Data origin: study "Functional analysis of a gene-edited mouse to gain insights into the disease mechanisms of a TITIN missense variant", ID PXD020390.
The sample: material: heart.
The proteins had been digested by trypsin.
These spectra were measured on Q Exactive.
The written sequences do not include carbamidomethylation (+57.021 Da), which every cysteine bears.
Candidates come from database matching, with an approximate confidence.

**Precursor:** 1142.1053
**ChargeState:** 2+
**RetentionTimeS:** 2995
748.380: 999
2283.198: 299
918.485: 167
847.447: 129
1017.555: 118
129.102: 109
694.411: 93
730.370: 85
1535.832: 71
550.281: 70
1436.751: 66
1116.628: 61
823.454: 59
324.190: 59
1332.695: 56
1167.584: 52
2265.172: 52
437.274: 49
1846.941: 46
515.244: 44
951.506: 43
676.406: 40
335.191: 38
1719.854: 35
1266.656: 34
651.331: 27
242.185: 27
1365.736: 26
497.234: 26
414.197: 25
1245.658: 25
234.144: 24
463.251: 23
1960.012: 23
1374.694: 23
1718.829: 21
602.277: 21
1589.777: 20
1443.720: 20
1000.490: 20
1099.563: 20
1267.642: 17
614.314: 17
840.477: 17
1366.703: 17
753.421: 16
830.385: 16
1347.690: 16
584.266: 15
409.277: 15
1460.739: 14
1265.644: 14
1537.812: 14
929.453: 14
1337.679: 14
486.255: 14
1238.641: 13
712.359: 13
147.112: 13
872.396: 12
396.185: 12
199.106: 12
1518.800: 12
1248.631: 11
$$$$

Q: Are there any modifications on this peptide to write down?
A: Yes - cyclisation to pyroglutamate on the N-terminus.

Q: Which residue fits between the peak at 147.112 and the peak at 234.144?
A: Delta = 87.032; match: serine (S) (residue mass 87.032).

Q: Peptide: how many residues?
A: It contains 21 residues.

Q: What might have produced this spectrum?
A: (pyro)-QVLLKEEQSEVVAVPTSQTSK (very strong, 99%)

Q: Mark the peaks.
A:
147.112,y1
234.144,y2
335.191,y3
463.251,y4
550.281,y5
651.331,y6
748.380,y7
847.447,y8
918.485,y9
1017.555,y10
1116.628,y11
1245.658,y12
1332.695,y13
1460.739,y14
1589.777,y15
1718.829,y16
1846.941,y17
1960.012,y18
324.190,b3
437.274,b4
694.411,b6
823.454,b7
951.506,b8
1167.584,b10
1266.656,b11
1365.736,b12
1436.751,b13
1535.832,b14
129.102,y1-H2O
730.370,y7-H2O
1443.720,y14-NH3
676.406,b6-H2O
1248.631,b11-H2O
1518.800,b14-NH3
409.277,a4
2283.198,precursor
199.106,int PT
242.185,int LK
414.197,int PTSQ
515.244,int KEEQ
602.277,int PTSQTS

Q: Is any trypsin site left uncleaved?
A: No cut occurred after K5, so the count is 1.